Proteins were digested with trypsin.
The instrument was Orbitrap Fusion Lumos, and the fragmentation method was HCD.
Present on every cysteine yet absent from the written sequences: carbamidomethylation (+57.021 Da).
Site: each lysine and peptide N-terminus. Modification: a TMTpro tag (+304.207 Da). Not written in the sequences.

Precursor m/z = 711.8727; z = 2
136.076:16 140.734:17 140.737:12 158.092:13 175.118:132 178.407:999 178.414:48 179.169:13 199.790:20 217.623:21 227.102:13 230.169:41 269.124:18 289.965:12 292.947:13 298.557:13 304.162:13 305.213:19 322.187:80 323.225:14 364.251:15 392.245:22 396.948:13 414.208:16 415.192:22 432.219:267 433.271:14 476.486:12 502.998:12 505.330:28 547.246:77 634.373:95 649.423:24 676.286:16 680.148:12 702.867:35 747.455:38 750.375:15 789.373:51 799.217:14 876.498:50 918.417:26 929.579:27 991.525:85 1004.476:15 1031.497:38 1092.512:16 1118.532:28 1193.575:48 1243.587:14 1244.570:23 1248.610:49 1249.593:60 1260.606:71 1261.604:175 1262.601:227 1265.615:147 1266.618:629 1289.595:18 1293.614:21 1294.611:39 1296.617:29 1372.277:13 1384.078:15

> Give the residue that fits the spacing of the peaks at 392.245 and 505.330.
Here the gap is 113.085, a match for leucine or isoleucine (L/I) with its residue mass of 113.084.

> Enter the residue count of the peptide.
The peptide has 9 residues.

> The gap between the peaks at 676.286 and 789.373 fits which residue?
Gap of 113.087 observed, consistent with residue mass 113.084 for leucine or isoleucine (L/I).

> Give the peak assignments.
y1 = 175.118 | y2 = 304.162 | y3 = 432.219 | y4 = 547.246 | y5 = 676.286 | y6 = 789.373 | y7 = 918.417 | y8 = 1031.497 | b1 = 392.245 | b2 = 505.330 | b3 = 634.373 | b4 = 747.455 | b5 = 876.498 | b6 = 991.525 | y1-NH3 = 158.092 | y3-H2O = 414.208 | y3-NH3 = 415.192 | a1 = 364.251 | precursor-H2O++ = 702.867 | tag ion = 305.213

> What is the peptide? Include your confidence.
SLELEDQER - 99%

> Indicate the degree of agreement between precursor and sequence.
A theoretical m/z of 711.8734 puts the error at -1.0 ppm.

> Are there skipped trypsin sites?
No site was missed.

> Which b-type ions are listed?
b1, b2, b3, b4, b5 and b6.

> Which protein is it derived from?
Nuclear pore glycoprotein p62 (NUP62, P37198), residues 341 to 349.